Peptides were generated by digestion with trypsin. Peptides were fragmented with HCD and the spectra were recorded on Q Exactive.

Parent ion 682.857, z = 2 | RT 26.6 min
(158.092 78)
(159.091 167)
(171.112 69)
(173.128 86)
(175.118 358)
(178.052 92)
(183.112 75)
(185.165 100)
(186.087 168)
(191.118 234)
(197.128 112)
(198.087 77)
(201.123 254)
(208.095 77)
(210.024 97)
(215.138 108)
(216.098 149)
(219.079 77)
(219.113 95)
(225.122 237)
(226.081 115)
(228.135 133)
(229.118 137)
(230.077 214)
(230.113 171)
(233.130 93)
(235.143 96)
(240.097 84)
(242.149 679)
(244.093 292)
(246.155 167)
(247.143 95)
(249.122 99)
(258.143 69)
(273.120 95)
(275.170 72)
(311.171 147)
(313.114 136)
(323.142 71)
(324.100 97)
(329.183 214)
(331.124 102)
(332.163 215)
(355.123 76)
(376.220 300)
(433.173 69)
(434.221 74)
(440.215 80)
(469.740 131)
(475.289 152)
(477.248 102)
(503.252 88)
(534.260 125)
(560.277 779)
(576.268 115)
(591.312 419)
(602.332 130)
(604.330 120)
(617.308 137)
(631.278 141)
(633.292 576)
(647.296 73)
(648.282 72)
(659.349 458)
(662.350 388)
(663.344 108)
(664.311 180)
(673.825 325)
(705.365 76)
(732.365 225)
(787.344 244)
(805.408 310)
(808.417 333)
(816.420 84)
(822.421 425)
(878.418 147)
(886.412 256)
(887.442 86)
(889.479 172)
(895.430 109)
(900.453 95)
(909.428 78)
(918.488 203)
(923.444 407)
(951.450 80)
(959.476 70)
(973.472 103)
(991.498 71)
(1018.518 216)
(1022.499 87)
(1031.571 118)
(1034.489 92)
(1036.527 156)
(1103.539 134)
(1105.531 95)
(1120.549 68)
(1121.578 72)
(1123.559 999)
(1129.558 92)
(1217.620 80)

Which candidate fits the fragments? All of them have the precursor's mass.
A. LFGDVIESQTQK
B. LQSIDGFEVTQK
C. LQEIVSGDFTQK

Select B (LQSIDGFEVTQK).

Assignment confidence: very high
Explained peaks:
1123.559: y10
242.149: b2
923.444: y8
808.417: y7
376.220: y3
225.122: b2-NH3
1018.518: y9-H2O
329.183: b3
1036.527: y9
475.289: y4
311.171: b3-H2O
617.308: y11-H2O++
604.330: y5
275.170: y2
258.143: y2-NH3
Likely co-fragmented peptide: DNTFVYM[+15.9949]C[+57.0215]GLK [z=2] - b2 230.077, b3 331.124, y4 477.248, y6 787.344, y7 886.412